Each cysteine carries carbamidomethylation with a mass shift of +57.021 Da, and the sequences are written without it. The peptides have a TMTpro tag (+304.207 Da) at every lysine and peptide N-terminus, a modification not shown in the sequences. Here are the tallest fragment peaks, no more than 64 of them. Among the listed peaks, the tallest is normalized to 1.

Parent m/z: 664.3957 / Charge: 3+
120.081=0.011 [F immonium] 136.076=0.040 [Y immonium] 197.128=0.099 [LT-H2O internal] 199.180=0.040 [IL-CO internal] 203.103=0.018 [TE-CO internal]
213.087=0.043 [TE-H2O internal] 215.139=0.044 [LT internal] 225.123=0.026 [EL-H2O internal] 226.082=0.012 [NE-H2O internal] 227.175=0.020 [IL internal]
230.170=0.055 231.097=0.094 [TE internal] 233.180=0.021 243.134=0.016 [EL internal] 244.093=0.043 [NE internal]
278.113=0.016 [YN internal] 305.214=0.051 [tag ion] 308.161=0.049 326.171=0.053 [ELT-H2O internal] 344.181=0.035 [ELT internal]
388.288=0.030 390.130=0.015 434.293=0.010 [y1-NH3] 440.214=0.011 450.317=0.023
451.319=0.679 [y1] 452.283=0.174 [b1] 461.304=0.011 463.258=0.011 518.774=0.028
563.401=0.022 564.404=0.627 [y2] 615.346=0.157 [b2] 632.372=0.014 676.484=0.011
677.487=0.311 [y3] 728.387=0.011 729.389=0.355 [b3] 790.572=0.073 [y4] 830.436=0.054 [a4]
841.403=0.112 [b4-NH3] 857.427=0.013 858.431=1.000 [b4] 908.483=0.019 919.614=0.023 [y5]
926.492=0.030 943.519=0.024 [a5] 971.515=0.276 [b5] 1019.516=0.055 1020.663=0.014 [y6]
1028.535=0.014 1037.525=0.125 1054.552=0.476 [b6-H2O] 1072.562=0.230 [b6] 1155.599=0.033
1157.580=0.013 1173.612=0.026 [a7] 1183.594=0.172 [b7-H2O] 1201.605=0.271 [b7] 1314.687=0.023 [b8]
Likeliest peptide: FYNELTEILLK
Match confidence: 99%
Molecular formula: C82[13C]14H153N15[15N]4O25; Calculated mass: 1990.1636 Da; Precursor mass error: +0.8 ppm; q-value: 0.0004; Protein match: Programmed cell death 6-interacting protein-like (LOC103061131, A0A9F2WI52); Taxon: Python bivittatus; Observed mass: 1990.165 Da

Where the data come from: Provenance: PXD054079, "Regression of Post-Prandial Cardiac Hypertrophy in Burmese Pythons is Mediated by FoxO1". The material is from Python bivittatus. The study asks how post-prandial cardiac hypertrophy in Burmese pythons regresses during fasting after a meal. Python ventricular tissue from several feeding timepoints (2 pythons per timepoint, 2 preparations per ventricle) was profiled by TMT-based proteomics alongside transcriptomics, and FoxO1 function was tested in cultured cardiomyocytes treated with post-fed python plasma. Experimental condition: material: heart ventricle tissue; mixed: pooled feeding timepoints (TMT multiplex). Cleavage enzyme: trypsin. For these measurements the instrument was Q Exactive HF-X. Charge deconvolution was applied to those fragments whose charge was readable.